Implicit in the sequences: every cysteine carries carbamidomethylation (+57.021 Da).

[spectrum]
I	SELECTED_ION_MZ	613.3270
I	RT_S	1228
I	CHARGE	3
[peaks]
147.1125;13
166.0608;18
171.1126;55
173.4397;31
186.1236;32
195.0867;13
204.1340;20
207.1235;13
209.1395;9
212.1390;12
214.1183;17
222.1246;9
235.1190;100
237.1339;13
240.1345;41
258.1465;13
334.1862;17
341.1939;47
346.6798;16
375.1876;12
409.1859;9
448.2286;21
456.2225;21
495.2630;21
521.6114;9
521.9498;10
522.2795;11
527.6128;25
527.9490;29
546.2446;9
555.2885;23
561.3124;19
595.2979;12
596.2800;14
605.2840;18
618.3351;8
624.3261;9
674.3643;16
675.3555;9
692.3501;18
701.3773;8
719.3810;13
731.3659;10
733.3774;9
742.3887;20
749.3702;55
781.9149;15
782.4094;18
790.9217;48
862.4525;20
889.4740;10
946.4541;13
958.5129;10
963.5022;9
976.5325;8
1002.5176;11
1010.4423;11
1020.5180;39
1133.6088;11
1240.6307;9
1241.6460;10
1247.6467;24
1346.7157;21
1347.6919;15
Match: (ac)-SKPHVNIGTIGHVDHGK (75%); SK(ac)PHVNIGTIGHVDHGK (15%); something else (10%)
These differ only in where the modification sits.
Source protein: Elongation factor Tu (tuf, Q8R603) | Location: 9-25 | Organism: Fusobacterium nucleatum
Fragment assignments, assuming the first: y1 at 147.11 | y2 at 204.13 | y3 at 341.19 | y4 at 456.22 | y5 at 555.29 | y6 at 692.35 | y6++ at 346.68 | y7 at 749.37 | y7++ at 375.19 | y8 at 862.45 | y9 at 963.50 | y10 at 1020.52 | y11 at 1133.61 | y12 at 1247.65 | y12++ at 624.33 | y13 at 1346.72 | y14++ at 742.39 | y14+++ at 495.26 | y15++ at 790.92 | y15+++ at 527.61 | b2 at 258.15 | b9 at 976.53 | y2-H2O at 186.12 | y7-H2O at 731.37 | y10-H2O at 1002.52 | y14-H2O++ at 733.38 | y15-H2O++ at 781.91 | y15-NH3++ at 782.41 | b2-H2O at 240.13 | b9-H2O at 958.51 | int. IG at 171.11 | int. GH at 195.09 | int. PH-CO at 207.12 | int. HV-CO at 209.14 | int. VN at 214.12 | int. PH at 235.12 | int. HV at 237.13 | int. PHV at 334.19 | int. GHVD at 409.19 | int. PHVN at 448.23 | int. PHVNI at 561.31 | int. PHVNIG at 618.34 | y15+++ 13C at 527.95

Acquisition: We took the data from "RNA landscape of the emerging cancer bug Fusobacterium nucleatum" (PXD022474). Species of origin: Fusobacterium nucleatum subsp. nucleatum ATCC 23726. Sample conditions: strain: ATCC 23726. Protease: trypsin. Note that the data were acquired on Orbitrap Fusion with HCD fragmentation.